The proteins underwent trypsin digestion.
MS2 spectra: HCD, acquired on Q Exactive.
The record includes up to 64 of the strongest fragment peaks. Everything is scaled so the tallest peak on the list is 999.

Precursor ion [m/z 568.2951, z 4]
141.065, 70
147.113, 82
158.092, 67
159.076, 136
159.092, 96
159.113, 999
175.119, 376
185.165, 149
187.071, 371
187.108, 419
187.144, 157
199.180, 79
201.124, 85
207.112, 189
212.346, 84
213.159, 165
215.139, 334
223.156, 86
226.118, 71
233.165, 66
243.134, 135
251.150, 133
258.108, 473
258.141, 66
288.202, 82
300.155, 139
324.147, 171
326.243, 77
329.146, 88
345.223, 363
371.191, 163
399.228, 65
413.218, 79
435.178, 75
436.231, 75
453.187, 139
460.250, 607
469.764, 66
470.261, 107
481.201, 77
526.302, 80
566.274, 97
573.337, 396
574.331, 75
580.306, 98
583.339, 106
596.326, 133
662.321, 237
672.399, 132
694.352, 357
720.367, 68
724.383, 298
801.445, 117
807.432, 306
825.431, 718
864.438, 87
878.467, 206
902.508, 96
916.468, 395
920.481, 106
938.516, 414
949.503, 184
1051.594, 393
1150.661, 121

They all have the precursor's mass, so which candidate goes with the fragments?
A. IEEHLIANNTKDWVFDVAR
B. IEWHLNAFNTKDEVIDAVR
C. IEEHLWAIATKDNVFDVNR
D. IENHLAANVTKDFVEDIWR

Select B (IEWHLNAFNTKDEVIDAVR). Matched ions (b and y): 5 for A, 10 for B, 2 for C and 4 for D.

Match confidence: high
Assignments: 158.09 [y1-NH3], 159.09 [imm W], 175.12 [y1], 215.14 [a2], 243.13 [b2], 300.16 [internal IDA], 345.22 [y3], 435.18 [internal EWH-H2O], 436.23 [internal HLNA], 453.19 [internal EWH], 460.25 [y4], 566.27 [b4], 573.34 [y5], 672.40 [y6], 801.45 [y7], 864.44 [b7], 916.47 [y8]